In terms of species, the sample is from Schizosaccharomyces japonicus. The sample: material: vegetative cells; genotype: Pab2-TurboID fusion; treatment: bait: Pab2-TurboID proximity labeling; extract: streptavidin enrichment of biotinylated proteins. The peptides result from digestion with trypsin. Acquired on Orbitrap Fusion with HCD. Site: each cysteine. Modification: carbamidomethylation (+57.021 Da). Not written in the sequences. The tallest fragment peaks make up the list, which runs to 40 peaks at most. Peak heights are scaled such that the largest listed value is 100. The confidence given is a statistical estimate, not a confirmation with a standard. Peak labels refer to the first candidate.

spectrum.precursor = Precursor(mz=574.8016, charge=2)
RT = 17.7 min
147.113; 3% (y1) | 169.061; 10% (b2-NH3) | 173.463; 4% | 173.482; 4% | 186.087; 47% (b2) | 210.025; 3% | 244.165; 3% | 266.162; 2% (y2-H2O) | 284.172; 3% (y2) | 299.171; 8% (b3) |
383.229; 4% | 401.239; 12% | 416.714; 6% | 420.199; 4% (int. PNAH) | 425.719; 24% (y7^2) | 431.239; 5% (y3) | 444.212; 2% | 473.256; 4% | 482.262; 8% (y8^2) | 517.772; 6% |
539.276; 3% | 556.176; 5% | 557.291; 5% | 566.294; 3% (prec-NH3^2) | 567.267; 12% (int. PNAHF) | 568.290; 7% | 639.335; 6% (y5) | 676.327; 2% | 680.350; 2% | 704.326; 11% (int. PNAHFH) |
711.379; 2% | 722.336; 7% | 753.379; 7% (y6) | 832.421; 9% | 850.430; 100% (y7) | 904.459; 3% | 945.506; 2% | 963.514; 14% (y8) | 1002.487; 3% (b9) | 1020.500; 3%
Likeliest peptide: GQLPNAHFHK - 99%
Elemental formula: C52H77N17O13; Calculated monoisotopic mass: 1147.5887 Da; Mass error: -0.0 ppm; Explained intensity: 73%; Cleavages seen: 7 of 9; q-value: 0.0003; Protein match: 60S ribosomal protein L13 (rpl13b, B6JYE7); Position in protein: 7-16; Measured neutral mass: 1147.589 Da; Order taken from the database: G1-Q2, A6-H7